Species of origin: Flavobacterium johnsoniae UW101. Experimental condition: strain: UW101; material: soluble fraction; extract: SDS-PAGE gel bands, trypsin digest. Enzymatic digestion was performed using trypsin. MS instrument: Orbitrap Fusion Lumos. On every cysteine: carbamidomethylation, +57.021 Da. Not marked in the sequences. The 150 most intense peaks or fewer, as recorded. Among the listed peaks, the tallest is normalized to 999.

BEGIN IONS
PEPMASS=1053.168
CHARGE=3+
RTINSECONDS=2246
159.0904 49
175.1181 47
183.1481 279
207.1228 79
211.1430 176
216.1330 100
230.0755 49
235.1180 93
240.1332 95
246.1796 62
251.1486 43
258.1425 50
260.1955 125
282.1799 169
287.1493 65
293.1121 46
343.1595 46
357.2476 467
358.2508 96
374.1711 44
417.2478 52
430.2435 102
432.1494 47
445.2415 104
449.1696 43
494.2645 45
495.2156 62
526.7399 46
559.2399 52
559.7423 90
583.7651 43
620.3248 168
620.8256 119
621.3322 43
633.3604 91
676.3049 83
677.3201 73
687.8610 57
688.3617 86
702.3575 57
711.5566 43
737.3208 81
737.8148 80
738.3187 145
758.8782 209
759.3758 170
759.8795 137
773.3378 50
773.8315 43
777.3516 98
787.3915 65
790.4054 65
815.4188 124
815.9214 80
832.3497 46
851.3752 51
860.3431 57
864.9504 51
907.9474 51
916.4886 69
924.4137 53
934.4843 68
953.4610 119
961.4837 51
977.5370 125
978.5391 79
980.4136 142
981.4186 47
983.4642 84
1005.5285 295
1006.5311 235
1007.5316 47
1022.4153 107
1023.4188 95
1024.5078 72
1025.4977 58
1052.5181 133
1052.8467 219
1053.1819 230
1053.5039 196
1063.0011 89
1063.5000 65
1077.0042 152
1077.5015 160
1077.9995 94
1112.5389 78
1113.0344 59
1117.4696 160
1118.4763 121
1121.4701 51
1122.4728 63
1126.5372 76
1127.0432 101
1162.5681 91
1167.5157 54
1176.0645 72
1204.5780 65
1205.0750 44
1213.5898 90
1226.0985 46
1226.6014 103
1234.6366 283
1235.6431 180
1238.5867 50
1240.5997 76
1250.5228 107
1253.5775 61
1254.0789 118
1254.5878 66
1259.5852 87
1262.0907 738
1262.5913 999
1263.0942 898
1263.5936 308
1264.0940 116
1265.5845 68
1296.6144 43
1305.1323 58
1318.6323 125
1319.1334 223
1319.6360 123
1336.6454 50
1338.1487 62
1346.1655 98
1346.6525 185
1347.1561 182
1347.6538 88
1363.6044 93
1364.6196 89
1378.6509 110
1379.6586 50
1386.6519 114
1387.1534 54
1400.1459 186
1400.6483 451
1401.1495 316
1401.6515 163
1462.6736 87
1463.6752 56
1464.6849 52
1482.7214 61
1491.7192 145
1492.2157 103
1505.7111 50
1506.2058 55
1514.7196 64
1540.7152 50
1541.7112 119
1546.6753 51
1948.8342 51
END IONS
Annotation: 246.1796 is y2, 677.3201 is y5, 790.4054 is y6, 953.4610 is y7, 1024.5078 is y8, 1234.6366 is y10, 1400.1459 is y23(2+), 258.1425 is b2, 851.3752 is b7, 980.4136 is b8, 1117.4696 is b9, 559.2399 is b9(2+), 773.3378 is b13(2+), 430.2435 is y3-H2O, 240.1332 is b2-H2O, 159.0904 is imm W, 981.4186 is b8 iso1, 1118.4763 is b9 iso1, 1235.6431 is y10 iso1, 1400.6483 is y23(2+) iso1, 1401.1495 is y23(2+) iso2, 1401.6515 is y23(2+) iso3
Proposed sequence: KETEYEAEHIEDAYSKPLAYINDW(ox)VK (speculative)